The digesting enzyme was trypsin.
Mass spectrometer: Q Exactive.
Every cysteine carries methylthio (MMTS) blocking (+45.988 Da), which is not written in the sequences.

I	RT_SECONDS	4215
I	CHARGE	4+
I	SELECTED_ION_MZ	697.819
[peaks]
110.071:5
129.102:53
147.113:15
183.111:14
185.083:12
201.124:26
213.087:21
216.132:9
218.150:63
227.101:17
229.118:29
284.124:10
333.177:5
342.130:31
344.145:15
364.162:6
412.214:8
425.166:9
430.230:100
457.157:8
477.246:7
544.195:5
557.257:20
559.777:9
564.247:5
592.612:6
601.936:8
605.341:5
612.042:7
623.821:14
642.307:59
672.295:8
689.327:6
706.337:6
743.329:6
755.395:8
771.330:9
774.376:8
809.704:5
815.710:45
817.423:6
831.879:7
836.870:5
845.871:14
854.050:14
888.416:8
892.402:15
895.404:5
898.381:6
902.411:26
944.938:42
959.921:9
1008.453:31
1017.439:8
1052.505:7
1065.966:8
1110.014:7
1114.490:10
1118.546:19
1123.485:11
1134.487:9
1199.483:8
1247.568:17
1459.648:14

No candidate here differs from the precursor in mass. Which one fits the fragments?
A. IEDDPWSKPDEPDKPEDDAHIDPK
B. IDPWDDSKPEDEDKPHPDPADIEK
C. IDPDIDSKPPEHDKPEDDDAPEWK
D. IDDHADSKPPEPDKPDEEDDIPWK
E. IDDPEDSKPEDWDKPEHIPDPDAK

Choice E, IDDPEDSKPEDWDKPEHIPDPDAK.

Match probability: 0.99
Interpreted peaks:
147.113  y1 +K
218.150  y2 +A
333.177  y3 +D
430.230  y4 +P
642.307  y6 +PD
755.395  y7 +I
1118.546  y10 +PEH
559.777  y10++
623.821  y11++ +K
774.376  y13++ +WD
944.938  y16++ +PED
1052.505  y18++ +SK
1110.014  y19++ +D
815.710  y21+++ +PE
854.050  y22+++ +D
892.402  y23+++ +D
229.118  b2 +ID
344.145  b3 +D
1017.439  b17++
129.102  y1-H2O
412.214  y4-H2O
201.124  a2
213.087  DP internal
216.132  SK internal
227.101  PE internal
284.124  PDA internal
342.130  DPE internal
364.162  PEH internal
425.166  PDPD internal
457.157  DDPE internal
477.246  PEHI internal
557.257  PEDSK internal
689.327  PEHIPD internal
771.330  PEDWDK internal
110.071  Imm-H